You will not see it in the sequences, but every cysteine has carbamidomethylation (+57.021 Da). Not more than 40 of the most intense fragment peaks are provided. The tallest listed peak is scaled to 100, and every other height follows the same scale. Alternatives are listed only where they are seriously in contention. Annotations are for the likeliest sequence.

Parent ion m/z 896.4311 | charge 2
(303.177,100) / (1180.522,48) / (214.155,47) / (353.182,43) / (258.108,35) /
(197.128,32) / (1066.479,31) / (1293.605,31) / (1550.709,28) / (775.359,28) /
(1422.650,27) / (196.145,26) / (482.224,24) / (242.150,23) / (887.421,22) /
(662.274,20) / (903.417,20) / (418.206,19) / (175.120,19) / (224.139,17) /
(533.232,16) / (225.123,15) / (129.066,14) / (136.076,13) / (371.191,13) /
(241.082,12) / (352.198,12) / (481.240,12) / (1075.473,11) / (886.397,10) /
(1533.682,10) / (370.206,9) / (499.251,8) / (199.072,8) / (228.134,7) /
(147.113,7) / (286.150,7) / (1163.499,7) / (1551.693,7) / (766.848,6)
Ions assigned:
  175.120 y1
  303.177 y2
  418.206 y3
  533.232 y4
  662.274 y5
  775.359 y6
  903.417 y7
  1066.479 y8
  1180.522 y9
  1293.605 y10
  1422.650 y11
  1550.709 y12
  242.150 b2
  370.206 b3
  499.251 b4
  286.150 y2-NH3
  886.397 y7-NH3
  1163.499 y9-NH3
  1533.682 y12-NH3
  766.848 y12-H2O²⁺
  224.139 b2-H2O
  225.123 b2-NH3
  352.198 b3-H2O
  353.182 b3-NH3
  481.240 b4-H2O
  482.224 b4-NH3
  214.155 a2
  887.421 precursor-H2O²⁺
  228.134 int LN
  258.108 int QE
  371.191 int IQE
  136.076 Y immonium
Sequences that fit:
#1 QIQELNYQLEDDQR [high]
Formula: C75H118N22O29
Monoisotopic mass: 1790.8435 Da
Mass error: +2.3 ppm
Share of listed intensity explained: 86%
Source protein: Intermediate filament protein ifa-1 (ifa-1, P90901)
Protein positions: 354-367
Protein's organism: Caenorhabditis elegans
Order taken from the database: Q1-I2

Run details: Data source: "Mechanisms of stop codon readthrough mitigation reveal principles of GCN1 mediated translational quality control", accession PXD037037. The study covers Caenorhabditis elegans and Homo sapiens. Protease used: trypsin. Peptides were fragmented with HCD and the spectra were recorded on Q Exactive HF.